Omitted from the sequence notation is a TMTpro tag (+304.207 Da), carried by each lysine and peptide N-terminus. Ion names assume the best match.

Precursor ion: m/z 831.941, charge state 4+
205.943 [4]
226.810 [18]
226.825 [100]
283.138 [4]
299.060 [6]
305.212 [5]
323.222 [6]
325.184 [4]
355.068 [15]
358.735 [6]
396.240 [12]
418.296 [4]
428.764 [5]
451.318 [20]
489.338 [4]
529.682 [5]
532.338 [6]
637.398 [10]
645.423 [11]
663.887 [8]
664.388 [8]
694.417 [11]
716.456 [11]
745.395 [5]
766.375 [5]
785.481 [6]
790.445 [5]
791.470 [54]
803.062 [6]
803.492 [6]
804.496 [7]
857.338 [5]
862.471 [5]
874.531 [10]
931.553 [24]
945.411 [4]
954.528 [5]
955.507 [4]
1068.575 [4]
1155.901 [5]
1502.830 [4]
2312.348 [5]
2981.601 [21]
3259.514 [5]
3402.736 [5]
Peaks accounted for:
  451.318 y1 +K
  637.398 y2 +W
  694.417 y3 +G
  791.470 y4 +P
  396.240 y4(2+)
  954.528 y5 +Y
  1068.575 y6 +N
  532.338 b3 +GIG
  645.423 b4 +L
  716.456 b5 +A
  803.492 b6 +S
  874.531 b7 +A
  931.553 b8 +G
  785.481 b6-H2O
  283.138 NPA internal
  325.184 PLN internal
  305.212 intact tag
Proposed peptides:
- GIGLASAGPLNAETGTLM(ox)NPANYPGWK, probability 0.90
Modifications: oxidation on M18 | Elemental formula: C136[13C]14H236N34[15N]4O44S | Theoretical neutral mass: 3323.7469 Da | Cleavages seen: 12 of 26 | Protein: Glucokinase (glk, Q6MNM4) | Precursor neutral mass: 3323.735 Da | Order not fixed by the main ion series: G1-G3, P9-A21

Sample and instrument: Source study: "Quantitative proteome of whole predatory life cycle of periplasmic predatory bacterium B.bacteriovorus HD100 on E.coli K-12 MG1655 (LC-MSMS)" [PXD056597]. The sample was prepared from Bdellovibrio bacteriovorus HD100. The protease used was trypsin. These spectra were measured on Orbitrap Fusion Lumos.